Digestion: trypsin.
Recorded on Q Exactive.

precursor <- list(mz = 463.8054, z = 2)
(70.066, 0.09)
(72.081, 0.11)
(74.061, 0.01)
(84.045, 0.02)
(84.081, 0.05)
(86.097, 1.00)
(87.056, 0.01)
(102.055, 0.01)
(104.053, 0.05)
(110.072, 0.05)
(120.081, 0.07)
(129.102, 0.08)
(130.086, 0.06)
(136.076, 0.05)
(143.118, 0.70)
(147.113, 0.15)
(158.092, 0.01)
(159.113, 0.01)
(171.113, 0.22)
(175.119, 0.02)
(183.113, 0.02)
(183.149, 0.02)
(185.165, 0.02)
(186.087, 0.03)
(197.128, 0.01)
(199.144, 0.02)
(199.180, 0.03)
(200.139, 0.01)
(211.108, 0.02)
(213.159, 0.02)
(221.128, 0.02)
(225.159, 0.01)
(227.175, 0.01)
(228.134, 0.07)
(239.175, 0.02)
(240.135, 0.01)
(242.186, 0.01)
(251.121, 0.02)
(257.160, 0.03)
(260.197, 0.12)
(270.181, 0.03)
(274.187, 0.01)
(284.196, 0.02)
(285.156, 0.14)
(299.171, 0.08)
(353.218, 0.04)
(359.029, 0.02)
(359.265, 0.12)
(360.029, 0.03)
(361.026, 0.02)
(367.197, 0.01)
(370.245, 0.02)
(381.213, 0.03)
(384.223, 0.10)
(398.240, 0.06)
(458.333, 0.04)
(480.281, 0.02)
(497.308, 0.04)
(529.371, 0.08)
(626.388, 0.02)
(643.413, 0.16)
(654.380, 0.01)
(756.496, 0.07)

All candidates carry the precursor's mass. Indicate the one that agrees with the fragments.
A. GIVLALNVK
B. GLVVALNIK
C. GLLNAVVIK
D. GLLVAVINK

Select C (GLLNAVVIK). Matching b and y ions: 4 for A, 5 for B, 10 for C and 5 for D.

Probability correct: 99%
Fragment annotation: imm. V (72.08) | imm. K-NH3 (84.08) | imm. L/I (86.10) | imm. N (87.06) | y1-H2O (129.10) | y1-NH3 (130.09) | a2 (143.12) | y1 (147.11) | int. NA-CO (158.09) | b2 (171.11) | int. VI-CO (185.17) | int. NA (186.09) | int. VV (199.14) | int. LL-CO (199.18) | int. LN-CO (200.14) | int. VI (213.16) | int. LL (227.18) | int. LN (228.13) | y2-H2O (242.19) | y2 (260.20) | int. AVV (270.18) | b3 (284.20) | int. NAV (285.16) | int. LNA (299.17) | y3 (359.27) | a4 (370.25) | b4-NH3 (381.21) | int. NAVV (384.22) | b4 (398.24) | y4 (458.33) | y5 (529.37) | y6-NH3 (626.39) | y6 (643.41) | y7 (756.50)